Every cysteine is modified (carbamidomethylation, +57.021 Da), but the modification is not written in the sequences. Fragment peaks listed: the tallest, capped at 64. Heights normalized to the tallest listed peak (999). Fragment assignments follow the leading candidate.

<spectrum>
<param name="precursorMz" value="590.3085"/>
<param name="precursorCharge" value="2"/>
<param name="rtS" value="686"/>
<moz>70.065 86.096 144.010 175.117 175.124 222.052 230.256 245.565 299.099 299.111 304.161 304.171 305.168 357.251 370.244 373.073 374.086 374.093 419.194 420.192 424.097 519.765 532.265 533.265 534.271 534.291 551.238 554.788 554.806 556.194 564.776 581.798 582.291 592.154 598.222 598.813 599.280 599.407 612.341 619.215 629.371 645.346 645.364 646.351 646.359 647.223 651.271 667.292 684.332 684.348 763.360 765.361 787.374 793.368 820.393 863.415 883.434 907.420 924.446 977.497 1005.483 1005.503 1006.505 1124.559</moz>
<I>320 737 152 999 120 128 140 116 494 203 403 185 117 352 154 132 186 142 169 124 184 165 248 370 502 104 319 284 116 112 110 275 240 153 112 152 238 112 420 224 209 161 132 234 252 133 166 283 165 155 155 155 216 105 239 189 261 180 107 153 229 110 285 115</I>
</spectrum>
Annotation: no ion series assigned
Putative IDs: not identified
Neutral mass: 1178.602 Da

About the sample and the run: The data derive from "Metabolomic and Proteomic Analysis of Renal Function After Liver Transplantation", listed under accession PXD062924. Organism(s): Homo sapiens. Conditions of this sample: run type: pooled QC; method: iterative MS/MS, 8 µl injection, HSA/immunoglobulin depleted. For digestion, trypsin was used. The data were collected using CID fragmentation.